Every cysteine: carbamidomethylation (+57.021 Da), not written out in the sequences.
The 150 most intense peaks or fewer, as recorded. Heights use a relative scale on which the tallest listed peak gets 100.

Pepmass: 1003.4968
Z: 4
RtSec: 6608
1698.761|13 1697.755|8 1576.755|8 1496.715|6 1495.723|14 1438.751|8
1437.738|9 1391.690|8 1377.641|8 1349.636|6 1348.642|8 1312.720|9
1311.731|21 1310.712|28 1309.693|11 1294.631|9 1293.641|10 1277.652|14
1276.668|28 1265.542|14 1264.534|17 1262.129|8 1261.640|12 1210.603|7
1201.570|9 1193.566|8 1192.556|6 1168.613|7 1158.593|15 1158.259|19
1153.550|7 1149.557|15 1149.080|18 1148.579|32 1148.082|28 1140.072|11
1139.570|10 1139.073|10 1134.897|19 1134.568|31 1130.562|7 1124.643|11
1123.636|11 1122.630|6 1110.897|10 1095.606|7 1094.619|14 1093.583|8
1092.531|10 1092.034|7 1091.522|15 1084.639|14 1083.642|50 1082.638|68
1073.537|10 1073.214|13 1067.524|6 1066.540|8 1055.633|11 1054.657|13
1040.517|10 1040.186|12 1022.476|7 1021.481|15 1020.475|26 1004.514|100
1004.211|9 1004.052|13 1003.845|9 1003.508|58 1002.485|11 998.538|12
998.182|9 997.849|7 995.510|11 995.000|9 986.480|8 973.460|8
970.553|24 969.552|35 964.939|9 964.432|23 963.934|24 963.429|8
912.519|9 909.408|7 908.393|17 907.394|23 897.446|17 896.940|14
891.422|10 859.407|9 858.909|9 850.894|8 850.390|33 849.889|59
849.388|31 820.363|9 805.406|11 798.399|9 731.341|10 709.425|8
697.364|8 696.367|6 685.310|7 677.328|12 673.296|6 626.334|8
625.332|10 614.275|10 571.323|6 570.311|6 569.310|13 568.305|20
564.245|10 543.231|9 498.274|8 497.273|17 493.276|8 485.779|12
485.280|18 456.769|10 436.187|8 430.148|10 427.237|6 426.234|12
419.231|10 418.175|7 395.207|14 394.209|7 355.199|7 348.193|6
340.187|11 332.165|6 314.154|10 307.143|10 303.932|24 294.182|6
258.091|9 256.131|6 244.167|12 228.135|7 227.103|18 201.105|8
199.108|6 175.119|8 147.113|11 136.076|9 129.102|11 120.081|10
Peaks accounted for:
m/z 147.113: y1 +K
m/z 307.143: y2 +C
m/z 436.187: y3 +E
m/z 564.245: y4 +Q
m/z 677.328: y5 +L
m/z 891.422: y7 +DV
m/z 1020.475: y8 +E
m/z 1264.534: y10 +DE
m/z 1377.641: y11 +L
m/z 858.909: y14^2 +PEL
m/z 1201.570: y20^2
m/z 1153.550: b10
m/z 805.406: b14^2
m/z 1091.522: b19^2
m/z 1148.082: b20^2 +L
m/z 997.849: b26^3
m/z 129.102: y1-H2O
m/z 418.175: y3-H2O
m/z 1698.761: y14-H2O
m/z 849.889: y14-H2O^2
m/z 907.394: b8-H2O
m/z 1139.073: b20-H2O^2
m/z 348.193: a3
m/z 340.187: LPE internal
m/z 120.081: imm. F
m/z 850.390: y14-H2O^2 13C
m/z 850.894: y14-H2O^2 13C2
m/z 859.407: y14^2 13C
m/z 908.393: b8-H2O 13C
m/z 998.182: b26^3 13C
m/z 1021.481: y8 13C
m/z 1022.476: y8 13C2
m/z 1139.570: b20-H2O^2 13C
m/z 1140.072: b20-H2O^2 13C2
m/z 1148.579: b20^2 13C
m/z 1149.080: b20^2 13C2
m/z 1265.542: y10 13C
Putative IDs:
#1 FDLHTSSHLDTLLEKEDLSLPELLDEEDVLQECK: 90%
Mods: only the fixed ones; Formula: C174H276N42O64S; Calculated mass: 4009.9354 Da; Error: +5.6 ppm; Bond coverage: 13 of 33; Precursor neutral mass: 4009.958 Da; Order taken from the database: F1-D10, T11-E14, K15-S19, P21-L23, D25-E26, D28-V29

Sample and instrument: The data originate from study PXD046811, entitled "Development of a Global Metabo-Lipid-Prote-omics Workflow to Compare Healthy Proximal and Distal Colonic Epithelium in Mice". In terms of species, the sample is from Mus musculus. Sample details: genotype: wild type; health: healthy. Peptides were generated by digestion with trypsin. MS2 spectra: HCD, acquired on Q Exactive HF-X.